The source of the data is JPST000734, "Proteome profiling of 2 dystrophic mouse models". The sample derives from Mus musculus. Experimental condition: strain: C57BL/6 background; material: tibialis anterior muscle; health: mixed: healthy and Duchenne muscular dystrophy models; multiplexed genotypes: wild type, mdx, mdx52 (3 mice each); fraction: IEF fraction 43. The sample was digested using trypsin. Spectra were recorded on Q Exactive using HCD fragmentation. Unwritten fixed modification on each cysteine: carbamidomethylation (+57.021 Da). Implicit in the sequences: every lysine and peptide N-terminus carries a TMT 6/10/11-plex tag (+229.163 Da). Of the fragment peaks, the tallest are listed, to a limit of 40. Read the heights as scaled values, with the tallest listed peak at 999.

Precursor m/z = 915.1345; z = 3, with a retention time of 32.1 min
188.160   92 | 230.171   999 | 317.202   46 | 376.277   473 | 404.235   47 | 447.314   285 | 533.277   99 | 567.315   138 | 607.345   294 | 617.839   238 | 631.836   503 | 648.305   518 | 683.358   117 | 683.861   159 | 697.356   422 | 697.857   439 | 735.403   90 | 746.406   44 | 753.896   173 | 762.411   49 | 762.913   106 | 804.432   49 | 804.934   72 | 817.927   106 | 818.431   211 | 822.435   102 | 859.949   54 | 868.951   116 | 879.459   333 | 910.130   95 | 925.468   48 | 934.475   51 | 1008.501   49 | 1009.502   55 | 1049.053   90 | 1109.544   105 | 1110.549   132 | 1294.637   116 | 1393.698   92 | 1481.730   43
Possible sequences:
1. SSEDKQEMLQTEGSQCAK (confidence 0.99)
PTMs: only the fixed ones
Formula: C104[13C]12H194N27[15N]3O41S2
Precursor error: +1.6 ppm
Share of listed intensity explained: 78%
Cleavages seen: 16 of 17
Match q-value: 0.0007
Measured neutral mass: 2742.382 Da
Stretches of unproven order: K5-Q6
Peak labels:
230.17 whole tag
317.20 b1
376.28 y1
404.24 b2
447.31 y2
533.28 b3
567.32 b6(2+)
607.35 y3
631.84 b7(2+)
648.31 b4
697.36 b8(2+)
697.86 b8(2+)+i
735.40 y4
746.41 KQEM internal
753.90 b9(2+)
804.43 y5-H2O
817.93 b10(2+)
822.44 y5
879.46 y6
1008.50 y7
1009.50 y7+i
1109.54 y8
1110.55 y8+i
1393.70 b8
1481.73 y11